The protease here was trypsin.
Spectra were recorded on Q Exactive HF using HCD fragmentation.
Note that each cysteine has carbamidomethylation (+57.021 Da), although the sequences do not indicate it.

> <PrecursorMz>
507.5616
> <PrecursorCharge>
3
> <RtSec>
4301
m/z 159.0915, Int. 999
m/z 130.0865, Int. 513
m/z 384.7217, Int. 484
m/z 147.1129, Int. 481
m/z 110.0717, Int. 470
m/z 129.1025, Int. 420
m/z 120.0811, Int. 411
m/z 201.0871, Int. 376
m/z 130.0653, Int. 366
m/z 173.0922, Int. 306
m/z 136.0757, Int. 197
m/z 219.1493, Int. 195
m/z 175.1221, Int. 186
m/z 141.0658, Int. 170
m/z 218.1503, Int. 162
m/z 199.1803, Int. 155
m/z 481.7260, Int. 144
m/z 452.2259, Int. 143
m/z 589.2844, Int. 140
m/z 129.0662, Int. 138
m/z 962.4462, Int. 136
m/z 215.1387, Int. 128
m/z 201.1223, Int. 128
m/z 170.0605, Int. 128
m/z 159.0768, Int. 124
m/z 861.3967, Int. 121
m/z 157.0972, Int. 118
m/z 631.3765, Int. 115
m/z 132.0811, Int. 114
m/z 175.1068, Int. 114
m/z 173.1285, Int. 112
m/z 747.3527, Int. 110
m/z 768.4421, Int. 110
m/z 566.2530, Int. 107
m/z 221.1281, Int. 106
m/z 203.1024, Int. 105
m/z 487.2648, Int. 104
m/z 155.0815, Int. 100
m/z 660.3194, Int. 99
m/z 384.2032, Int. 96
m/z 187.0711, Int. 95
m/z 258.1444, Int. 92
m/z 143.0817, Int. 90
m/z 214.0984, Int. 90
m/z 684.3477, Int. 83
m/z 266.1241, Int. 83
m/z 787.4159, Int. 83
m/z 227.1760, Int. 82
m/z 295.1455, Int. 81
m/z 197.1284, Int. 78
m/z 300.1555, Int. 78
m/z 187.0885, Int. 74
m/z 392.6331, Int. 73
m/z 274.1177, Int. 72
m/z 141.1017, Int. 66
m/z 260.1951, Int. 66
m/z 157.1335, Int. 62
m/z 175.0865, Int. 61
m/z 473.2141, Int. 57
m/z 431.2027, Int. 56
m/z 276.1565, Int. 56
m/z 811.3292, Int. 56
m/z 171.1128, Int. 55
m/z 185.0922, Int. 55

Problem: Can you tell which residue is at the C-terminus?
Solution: Arginine [R].

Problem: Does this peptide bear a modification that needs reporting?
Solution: No, nothing to report.

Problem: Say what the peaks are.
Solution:
452.2259: y3 +YNR
589.2844: y4 +H
295.1455: y4^2
660.3194: y5 +A
747.3527: y6 +S
861.3967: y7 +N
431.2027: y7^2
962.4462: y8 +T
481.7260: y8^2
187.0711: b2 +AD
473.2141: y8-NH3^2
566.2530: y9-NH3^2
159.0768: a2
110.0717: Imm-H
136.0757: Imm-Y
159.0915: Imm-W

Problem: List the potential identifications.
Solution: ADWWTNSAHYNR
ID confidence: 99%

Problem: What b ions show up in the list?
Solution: b2.

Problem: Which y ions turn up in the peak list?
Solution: y3, y4, y5, y6, y7 and y8.

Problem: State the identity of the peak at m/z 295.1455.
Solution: The ion y4^2 accounts for m/z 295.1455: the last 4 residues (HYNR), charge 2+.